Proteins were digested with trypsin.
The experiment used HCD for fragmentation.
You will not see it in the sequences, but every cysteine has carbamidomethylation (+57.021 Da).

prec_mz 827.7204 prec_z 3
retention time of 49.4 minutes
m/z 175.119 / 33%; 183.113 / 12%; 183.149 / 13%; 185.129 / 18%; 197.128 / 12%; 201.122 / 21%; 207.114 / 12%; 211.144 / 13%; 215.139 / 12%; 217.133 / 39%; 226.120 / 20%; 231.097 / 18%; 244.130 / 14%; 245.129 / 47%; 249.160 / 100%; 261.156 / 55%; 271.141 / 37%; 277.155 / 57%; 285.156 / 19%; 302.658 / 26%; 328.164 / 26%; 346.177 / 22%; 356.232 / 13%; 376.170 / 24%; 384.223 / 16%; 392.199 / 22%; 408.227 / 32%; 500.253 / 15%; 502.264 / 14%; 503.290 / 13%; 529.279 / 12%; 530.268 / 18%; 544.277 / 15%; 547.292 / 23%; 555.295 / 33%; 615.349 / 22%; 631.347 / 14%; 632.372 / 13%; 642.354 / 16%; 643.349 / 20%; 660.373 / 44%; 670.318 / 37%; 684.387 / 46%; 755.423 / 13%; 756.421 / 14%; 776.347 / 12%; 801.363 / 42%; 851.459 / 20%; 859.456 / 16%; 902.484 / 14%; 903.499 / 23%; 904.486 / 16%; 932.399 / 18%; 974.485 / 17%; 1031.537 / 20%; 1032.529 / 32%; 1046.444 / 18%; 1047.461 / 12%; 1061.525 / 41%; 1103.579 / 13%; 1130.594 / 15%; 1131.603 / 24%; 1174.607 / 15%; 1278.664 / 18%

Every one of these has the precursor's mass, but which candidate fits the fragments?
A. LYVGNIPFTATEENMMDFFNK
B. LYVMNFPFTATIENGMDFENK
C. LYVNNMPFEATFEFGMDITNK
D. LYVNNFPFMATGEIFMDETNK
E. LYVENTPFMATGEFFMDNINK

A

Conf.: 99%
Explained peaks: a2+ = 249.160, b2+ = 277.155, y2+ = 261.156, b6+ = 660.373, y6+ = 801.363, int VGN = 271.141, y5+ = 670.318, y4+ = 555.295, y3+ = 408.227, int PFT-H2O = 328.164, b5+ = 547.292, int PFT = 346.177, b6-NH3+ = 643.349, int GNI = 285.156, y7+ = 932.399, b5-NH3+ = 530.268, y8+ = 1046.444, b6-H2O+ = 642.354, b8+ = 904.486, int VGNI = 384.223, y2-NH3+ = 244.130, b5-H2O+ = 529.279